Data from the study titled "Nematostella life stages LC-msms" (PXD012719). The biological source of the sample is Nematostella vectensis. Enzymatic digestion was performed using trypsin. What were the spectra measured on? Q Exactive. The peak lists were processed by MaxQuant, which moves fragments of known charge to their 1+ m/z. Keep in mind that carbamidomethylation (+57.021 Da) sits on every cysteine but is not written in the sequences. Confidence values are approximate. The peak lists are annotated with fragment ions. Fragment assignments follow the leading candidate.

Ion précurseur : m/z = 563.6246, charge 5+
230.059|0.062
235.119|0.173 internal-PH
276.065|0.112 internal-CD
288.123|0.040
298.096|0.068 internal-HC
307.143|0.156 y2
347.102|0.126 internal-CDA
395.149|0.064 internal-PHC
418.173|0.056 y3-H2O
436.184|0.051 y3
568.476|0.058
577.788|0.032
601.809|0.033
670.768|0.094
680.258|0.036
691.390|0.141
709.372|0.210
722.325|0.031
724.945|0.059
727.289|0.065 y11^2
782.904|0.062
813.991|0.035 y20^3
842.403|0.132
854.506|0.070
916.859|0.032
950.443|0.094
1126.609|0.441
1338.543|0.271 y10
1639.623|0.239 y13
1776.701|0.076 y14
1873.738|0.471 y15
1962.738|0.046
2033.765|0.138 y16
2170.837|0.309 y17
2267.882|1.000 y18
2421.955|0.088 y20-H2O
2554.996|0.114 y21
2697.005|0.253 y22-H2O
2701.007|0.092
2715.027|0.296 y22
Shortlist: {"VCDATPHCPHGEDERNCDIDECK": 0.99}
Chemical formula: C109H168N36O44S4 | Error: -1.1 ppm | Bond coverage: 13 of 22 | Species: Nematostella vectensis | Residues the ladder does not order: A4-T5, G11-E12, E14-D20, C22-K23